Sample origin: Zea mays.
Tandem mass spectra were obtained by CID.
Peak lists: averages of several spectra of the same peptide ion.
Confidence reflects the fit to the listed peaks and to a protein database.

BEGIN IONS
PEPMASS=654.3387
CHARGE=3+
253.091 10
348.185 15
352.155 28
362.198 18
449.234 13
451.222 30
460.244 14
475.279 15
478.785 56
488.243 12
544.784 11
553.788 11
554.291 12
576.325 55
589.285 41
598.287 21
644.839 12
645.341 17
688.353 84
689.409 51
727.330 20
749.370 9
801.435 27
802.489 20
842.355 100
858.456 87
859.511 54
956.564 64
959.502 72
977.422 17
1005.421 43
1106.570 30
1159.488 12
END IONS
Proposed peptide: DHVVFEDYPGLITITGGK
Probability correct: 0.99
Modified residues: none
Molecular formula: C90H137N21O28
Share of listed intensity explained: 57%
Interpreted peaks: b2 (253.091), b3 (352.155), y4 (362.198), b4 (451.222), y5 (475.279), y10++ (478.785), y6 (576.325), b5 (598.287), y7 (689.409), b6 (727.330), y8 (802.489), b7 (842.355), y9 (859.511), y10 (956.564), a8 (977.422), b8 (1005.421), b10 (1159.488)